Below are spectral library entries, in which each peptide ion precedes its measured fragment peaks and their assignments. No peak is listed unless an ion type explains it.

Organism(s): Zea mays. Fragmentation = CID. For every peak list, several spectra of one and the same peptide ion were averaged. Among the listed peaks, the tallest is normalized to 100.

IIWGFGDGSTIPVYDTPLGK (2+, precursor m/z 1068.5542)
413.249  9 <b3+>
414.263  30 <y4+>
470.268  19 <b4+>
504.252  9 <internal IWGF>
515.310  13 <y5+>
589.343  11 <a5+>
617.335  21 <b5+>
630.335  15 <y6+>
674.356  7 <b6+>
789.382  16 <b7+>
793.400  28 <y7+>
846.403  11 <b8+>
933.438  13 <b9+>
955.460  66 <y18++>
989.519  100 <y9+>
1016.470  11 <b10-H2O+>
1034.487  9 <b10+>
1035.489  10 <b10+ isotope>
1059.536  16 <parent-H2O++>
1102.605  14 <y10+>
1129.553  14 <b11-H2O+>
1147.562  32 <b11+>
1203.650  11 <y11+>
Posterior probability: 99%

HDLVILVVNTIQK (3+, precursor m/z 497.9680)
253.090  14 <b2+>
315.161  6 <internal VNT>
348.159  9 <b3-H2O+>
366.171  27 <b3+>
388.250  8 <y3+>
428.244  8 <internal VNTI>
437.244  14 <a4+>
465.238  75 <b4+>
489.296  14 <y4+>
550.327  18 <a5+>
578.320  100 <b5+>
586.312  12 <y5-NH3+>
603.336  56 <y5+>
663.410  16 <a6+>
685.377  17 <y6-NH3+>
691.403  65 <b6+>
702.406  78 <y6+>
762.480  6 <a7+>
790.470  17 <b7+>
801.472  46 <y7+>
914.557  13 <y8+>
Posterior probability: 99%